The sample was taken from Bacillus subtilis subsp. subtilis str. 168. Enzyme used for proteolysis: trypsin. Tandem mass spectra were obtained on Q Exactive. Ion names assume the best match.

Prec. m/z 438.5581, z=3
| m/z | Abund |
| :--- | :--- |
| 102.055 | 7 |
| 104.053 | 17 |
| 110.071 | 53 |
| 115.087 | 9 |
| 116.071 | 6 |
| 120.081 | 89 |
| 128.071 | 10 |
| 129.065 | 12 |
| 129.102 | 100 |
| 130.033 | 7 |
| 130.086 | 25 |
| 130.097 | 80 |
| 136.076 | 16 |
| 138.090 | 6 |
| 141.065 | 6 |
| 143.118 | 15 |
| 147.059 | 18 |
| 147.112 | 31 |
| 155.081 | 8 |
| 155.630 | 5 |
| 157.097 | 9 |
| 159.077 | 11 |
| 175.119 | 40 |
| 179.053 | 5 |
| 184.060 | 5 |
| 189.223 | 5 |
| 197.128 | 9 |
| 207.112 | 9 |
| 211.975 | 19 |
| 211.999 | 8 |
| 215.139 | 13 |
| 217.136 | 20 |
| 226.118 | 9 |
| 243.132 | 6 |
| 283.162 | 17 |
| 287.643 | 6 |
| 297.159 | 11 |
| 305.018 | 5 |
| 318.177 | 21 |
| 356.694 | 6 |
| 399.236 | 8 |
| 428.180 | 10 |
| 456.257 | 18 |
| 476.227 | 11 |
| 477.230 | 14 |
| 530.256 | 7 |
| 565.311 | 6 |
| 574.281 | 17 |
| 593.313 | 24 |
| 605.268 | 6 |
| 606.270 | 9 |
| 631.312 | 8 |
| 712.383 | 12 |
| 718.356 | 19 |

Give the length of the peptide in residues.
It has 12 residues.

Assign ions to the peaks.
ion	m/z
y(1)	147.112
y(5)	477.230
y(6)	574.281
y(6)^2+	287.643
b(3)	399.236
b(4)	456.257
b(5)	593.313
b(5)^2+	297.159
y(1)-H2O	129.102
y(1)-NH3	130.086
PGA internal	226.118
Imm-E	102.055
Imm-H	110.071
Imm-F	120.081

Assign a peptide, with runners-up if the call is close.
  RIEGHFPGASDK, 99%

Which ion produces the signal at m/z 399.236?
The ion observed at m/z 399.236 is b(3). It represents the first 3 residues (RIE), charge 1+.